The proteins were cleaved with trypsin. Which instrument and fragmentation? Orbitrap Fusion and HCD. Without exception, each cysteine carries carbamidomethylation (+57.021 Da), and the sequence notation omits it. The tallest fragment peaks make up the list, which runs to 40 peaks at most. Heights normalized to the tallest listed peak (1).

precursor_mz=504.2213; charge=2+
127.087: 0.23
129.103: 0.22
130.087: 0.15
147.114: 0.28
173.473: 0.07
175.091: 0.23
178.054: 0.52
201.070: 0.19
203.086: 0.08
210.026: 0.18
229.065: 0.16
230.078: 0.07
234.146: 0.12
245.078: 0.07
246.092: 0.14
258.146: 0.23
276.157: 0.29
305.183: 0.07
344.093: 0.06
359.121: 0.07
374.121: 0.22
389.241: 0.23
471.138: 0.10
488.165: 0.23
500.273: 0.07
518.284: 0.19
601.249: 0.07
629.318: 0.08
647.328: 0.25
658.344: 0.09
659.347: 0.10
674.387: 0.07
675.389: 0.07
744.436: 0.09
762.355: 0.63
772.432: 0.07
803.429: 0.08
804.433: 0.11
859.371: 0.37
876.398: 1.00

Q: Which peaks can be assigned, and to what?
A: y1-H2O 129.10, y1-NH3 130.09, y1 147.11, b2-NH3 229.07, int(ND) 230.08, int(DE) 245.08, b2 246.09, y2-H2O 258.15, y2 276.16, b3-NH3 344.09, int(NDE) 359.12, int(DEE) 374.12, y3 389.24, int(NDEE) 488.17, y4-H2O 500.27, y4 518.28, y5-H2O 629.32, y5 647.33, y6 762.36, y7-NH3 859.37, y7 876.40

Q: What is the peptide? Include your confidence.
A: MNDEEIEK (secure, 99%)